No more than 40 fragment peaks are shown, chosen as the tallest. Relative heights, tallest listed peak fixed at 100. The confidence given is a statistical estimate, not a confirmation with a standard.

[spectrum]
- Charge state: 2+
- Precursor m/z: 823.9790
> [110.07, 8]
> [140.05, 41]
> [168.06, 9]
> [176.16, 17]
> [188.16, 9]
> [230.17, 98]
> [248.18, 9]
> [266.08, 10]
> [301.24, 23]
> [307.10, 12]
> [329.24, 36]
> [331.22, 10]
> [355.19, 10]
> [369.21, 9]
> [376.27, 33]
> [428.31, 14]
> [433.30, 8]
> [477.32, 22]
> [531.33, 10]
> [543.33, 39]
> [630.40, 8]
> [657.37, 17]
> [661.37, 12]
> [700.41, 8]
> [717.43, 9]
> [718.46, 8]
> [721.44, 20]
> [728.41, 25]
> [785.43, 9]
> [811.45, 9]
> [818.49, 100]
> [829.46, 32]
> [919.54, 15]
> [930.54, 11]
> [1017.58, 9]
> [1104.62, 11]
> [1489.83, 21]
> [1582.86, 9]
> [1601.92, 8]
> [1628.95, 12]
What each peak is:
y1 +K(+229.16) 376.27
y2 +T 477.32
y4 +PF 721.44
y5 +P 818.49
y6 +T 919.54
y8 +NA 1104.62
b1 +(+229.16)-V 329.24
b2 +V 428.31
b3 +D 543.33
b4 +N 657.37
b5 +A 728.41
b6 +T 829.46
b6-H2O 811.45
a1 301.24
a5 700.41
cleaved tag 230.17
Putative peptide: (+229.16)-VVDNATPPFTK(+229.16)
Confidence in the match: 0.99
Modified residues: a TMT 6/10/11-plex tag on the N-terminus and a TMT 6/10/11-plex tag on K11 | Elemental formula: C70[13C]8H125N15[15N]2O21 | Order not shown by the fragments: P8-F9

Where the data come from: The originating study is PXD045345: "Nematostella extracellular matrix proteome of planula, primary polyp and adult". The material is from Nematostella vectensis. Sample details: material: decellularized mesoglea (extracellular matrix). Digestion protease: trypsin. The data come from Q Exactive.